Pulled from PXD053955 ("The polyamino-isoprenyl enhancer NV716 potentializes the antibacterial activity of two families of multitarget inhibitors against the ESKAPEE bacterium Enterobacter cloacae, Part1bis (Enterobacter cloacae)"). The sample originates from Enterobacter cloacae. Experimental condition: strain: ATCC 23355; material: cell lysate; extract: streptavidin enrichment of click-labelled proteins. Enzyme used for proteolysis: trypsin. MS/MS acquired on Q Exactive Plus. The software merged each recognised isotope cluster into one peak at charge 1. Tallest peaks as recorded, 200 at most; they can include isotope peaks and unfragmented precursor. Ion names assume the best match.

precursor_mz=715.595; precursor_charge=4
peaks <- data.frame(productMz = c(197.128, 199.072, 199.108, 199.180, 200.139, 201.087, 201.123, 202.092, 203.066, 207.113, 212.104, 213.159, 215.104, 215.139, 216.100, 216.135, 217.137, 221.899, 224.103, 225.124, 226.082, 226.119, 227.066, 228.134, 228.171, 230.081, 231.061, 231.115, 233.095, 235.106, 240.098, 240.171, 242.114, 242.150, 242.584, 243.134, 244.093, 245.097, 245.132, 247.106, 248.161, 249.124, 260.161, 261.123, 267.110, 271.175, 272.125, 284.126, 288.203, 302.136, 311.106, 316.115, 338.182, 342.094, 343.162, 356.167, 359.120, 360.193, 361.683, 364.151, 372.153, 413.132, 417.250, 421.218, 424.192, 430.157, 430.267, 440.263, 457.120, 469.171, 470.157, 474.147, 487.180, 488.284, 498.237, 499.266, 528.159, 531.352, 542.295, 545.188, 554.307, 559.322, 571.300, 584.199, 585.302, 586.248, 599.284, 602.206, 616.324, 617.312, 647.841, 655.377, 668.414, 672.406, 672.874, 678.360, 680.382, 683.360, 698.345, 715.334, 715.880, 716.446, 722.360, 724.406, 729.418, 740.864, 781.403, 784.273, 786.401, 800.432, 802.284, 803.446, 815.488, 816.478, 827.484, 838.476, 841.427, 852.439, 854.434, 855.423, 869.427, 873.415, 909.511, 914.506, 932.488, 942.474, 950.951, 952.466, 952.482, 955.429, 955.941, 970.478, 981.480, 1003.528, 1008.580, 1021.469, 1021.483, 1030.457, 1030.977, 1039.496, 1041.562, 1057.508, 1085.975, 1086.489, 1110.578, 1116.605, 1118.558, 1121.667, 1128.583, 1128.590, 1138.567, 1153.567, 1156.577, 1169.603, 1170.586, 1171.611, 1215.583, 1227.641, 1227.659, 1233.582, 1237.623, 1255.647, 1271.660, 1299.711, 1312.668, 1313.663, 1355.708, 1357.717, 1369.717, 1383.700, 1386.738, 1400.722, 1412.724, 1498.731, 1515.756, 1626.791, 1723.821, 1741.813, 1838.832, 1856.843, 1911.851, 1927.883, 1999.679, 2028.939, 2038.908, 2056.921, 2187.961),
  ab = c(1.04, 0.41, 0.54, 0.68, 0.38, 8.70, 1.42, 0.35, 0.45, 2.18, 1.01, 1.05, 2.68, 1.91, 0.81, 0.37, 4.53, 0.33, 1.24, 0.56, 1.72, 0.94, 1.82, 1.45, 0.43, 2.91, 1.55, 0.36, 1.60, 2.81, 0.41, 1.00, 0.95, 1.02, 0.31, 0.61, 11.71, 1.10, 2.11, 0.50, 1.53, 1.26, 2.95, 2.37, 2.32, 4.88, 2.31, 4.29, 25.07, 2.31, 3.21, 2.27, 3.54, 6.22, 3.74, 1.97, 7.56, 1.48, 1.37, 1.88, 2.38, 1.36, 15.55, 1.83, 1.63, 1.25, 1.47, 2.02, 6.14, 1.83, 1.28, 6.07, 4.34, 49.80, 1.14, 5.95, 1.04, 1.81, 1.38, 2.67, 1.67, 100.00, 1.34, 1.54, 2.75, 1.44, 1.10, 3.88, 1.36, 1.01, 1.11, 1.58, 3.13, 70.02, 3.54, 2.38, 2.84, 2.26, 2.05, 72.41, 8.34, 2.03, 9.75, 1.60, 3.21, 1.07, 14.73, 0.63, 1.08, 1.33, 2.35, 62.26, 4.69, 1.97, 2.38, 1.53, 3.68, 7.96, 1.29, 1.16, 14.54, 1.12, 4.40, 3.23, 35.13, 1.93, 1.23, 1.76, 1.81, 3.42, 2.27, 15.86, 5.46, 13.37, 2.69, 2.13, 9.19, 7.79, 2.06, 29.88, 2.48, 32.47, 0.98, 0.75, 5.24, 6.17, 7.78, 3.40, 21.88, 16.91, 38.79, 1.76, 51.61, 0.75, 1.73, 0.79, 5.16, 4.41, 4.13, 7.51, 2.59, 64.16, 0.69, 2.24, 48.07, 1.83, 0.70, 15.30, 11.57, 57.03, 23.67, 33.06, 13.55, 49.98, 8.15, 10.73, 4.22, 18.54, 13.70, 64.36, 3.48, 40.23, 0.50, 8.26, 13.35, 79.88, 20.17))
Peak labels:
288.203  y_2+
417.250  y_3+
488.284  y_4+
559.322  y_5+
672.406  y_6+
803.446  y_7+
932.488  y_8+
1003.528  y_9+
1118.558  y_10+
1233.582  y_11+
585.302  b_5+
722.360  b_6+
361.683  b_6++
869.427  b_7+
970.478  b_8+
1057.508  b_9+
1156.577  b_10+
1255.647  b_11+
1312.668  b_12+
1383.700  b_13+
1498.731  b_14+
1626.791  b_15+
1741.813  b_16+
1856.843  b_17+
1927.883  b_18+
2056.921  b_19+
2187.961  b_20+
271.175  y_2-NH3+
542.295  y_5-NH3+
655.377  y_6-NH3+
952.466  b_8-H2O+
1039.496  b_9-H2O+
1138.567  b_10-H2O+
740.864  b_14-H2O++
1723.821  b_16-H2O+
1838.832  b_17-H2O+
2038.908  b_19-H2O+
1085.975  b_20-NH3++
1128.583  a_10+
1227.659  a_11+
1355.708  a_13+
2028.939  a_19+
201.087  int(AE)
203.066  int(DD-CO)
215.139  int(EL-CO)
216.100  int(DQ-CO)
217.137  int(ML-CO)
225.124  int(EL-H2O)
228.134  int(VGA)
231.061  int(DD)
231.115  int(FT-H2O)
243.134  int(EL)
244.093  int(DQ)
245.132  int(ML)
249.124  int(FT)
267.110  int(EH)
272.125  int(AAE)
316.115  int(DAE)
343.162  int(VGAD)
359.120  int(DQD)
372.153  int(GADQ)
430.157  int(ADQD)
474.147  int(DQDD)
202.092  int(AE) 13C
245.097  int(DQ) 13C
1313.663  b_12+ 13C
Proposed sequence: ALDREHFTSVVGADQDDAEMLAAELR - 99%
PTMs: none; Elemental formula: C120H191N35O44S; Bond coverage: 20 of 25; Order not shown by the fragments: A1-E5, L25-R26